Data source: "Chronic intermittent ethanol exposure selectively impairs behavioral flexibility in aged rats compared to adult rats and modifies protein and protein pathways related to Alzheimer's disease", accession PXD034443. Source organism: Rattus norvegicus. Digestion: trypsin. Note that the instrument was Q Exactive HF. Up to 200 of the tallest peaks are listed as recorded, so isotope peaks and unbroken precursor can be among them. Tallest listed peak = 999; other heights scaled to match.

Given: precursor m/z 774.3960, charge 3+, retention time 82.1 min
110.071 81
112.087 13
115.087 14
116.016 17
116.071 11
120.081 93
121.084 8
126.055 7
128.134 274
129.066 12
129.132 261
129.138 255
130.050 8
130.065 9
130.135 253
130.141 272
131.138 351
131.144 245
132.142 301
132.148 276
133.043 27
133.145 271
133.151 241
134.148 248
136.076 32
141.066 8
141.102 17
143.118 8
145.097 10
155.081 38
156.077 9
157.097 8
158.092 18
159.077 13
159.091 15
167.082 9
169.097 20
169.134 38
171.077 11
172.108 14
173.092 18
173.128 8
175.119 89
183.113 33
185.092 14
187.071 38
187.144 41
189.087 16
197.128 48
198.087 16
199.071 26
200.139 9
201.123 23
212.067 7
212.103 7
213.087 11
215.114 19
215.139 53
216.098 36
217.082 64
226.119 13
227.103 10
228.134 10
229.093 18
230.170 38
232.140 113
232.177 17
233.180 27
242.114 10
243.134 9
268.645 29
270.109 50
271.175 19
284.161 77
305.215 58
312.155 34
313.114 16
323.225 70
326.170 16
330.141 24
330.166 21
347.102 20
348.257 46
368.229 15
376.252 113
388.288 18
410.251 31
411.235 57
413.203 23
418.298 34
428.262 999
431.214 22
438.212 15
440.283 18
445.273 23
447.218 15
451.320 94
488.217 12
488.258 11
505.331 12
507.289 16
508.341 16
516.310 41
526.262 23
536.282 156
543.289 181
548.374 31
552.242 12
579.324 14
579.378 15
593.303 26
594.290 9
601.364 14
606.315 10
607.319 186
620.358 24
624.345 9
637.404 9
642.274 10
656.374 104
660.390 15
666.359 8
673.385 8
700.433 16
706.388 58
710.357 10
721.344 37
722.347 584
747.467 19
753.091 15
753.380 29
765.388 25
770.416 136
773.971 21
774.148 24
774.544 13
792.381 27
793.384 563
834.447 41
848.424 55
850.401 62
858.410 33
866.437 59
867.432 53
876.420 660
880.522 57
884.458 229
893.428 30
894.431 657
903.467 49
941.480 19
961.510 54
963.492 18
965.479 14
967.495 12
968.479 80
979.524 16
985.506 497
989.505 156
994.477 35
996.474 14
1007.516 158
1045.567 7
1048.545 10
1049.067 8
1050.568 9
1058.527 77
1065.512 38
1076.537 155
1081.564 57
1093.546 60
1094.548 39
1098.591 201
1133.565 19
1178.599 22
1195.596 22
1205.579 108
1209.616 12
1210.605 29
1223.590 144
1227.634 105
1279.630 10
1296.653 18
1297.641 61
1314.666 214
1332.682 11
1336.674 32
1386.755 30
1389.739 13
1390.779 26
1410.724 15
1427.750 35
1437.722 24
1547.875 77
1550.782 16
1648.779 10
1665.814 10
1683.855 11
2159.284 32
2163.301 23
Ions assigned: 175.12 y1, 232.14 y2, 428.26 y4, 543.29 y5, 656.37 y6, 770.42 y7, 884.46 y8, 985.51 y9, 1098.59 y10, 1227.63 y11, 1314.67 y12, 1427.75 y13, 376.25 b1, 536.28 b2, 607.32 b3, 722.35 b4, 793.38 b5, 894.43 b6, 1007.52 b7, 1223.59 b9, 1336.67 b10, 1437.72 b11, 1665.81 b13, 158.09 y1-NH3, 215.11 y2-NH3, 410.25 y4-H2O, 411.24 y4-NH3, 526.26 y5-NH3, 967.50 y9-H2O, 968.48 y9-NH3, 1081.56 y10-NH3, 1209.62 y11-H2O, 1210.61 y11-NH3, 1296.65 y12-H2O, 1297.64 y12-NH3, 1410.72 y13-NH3, 876.42 b6-H2O, 989.51 b7-H2O, 1076.54 b8-H2O, 1205.58 b9-H2O, 1648.78 b13-NH3, 348.26 a1, 579.32 a3, 765.39 a5, 866.44 a6, 979.52 a7, 1195.60 a9, 145.10 internal-AT-CO, 155.08 internal-AT-H2O, 157.10 internal-VG, 159.08 internal-AD-CO, 169.13 internal-PV-CO, 173.09 internal-AT, 173.13 internal-LS-CO, 183.11 internal-LS-H2O, 185.09 internal-DP-CO, 187.07 internal-AD, 187.14 internal-TL-CO, 189.09 internal-SQ[Deamidated]-CO, 197.13 internal-PV, 198.09 internal-TN-H2O, 199.07 internal-SQ[Deamidated]-H2O, 200.14 internal-NI-CO, 201.12 internal-LS, 213.09 internal-DP, 215.14 internal-TL, 216.10 internal-TN, 217.08 internal-SQ[Deamidated], 228.13 internal-NI, 229.09 internal-NN, 243.13 internal-Q[Deamidated]I, 312.16 internal-DPV, 326.17 internal-IDP, 330.14 internal-TNN, 330.17 internal-LSQ[Deamidated], 347.10 internal-C[Carbamidomethyl]AD, 431.21 internal-TLSQ[Deamidated], 112.09 immonium R-NH3, 133.04 immonium C(cam), 305.22 cleaved tag, 128.13 reporter ion, 129.13 reporter ion, 129.14 reporter ion, 130.14 reporter ion, 130.14 reporter ion, 131.14 reporter ion, 131.14 reporter ion, 132.14 reporter ion, 132.15 reporter ion, 133.15 reporter ion, 133.15 reporter ion, 134.15 reporter ion, 867.43 a6 isotope
Best hit: [TMTpro]-AC[Carbamidomethyl]ADATLSQ[Deamidated]ITNNIDPVGR
Confidence: 99%
Alternatives: nothing close
Modified residues: a TMTpro tag on the N-terminus, carbamidomethylation on C2 and deamidation on Q9; Chemical formula: C90[13C]7H162N26[15N]2O35S; Calculated mass: 2320.1654 Da; Explained intensity: 81%; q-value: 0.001; Stretches of unproven order: P16-V17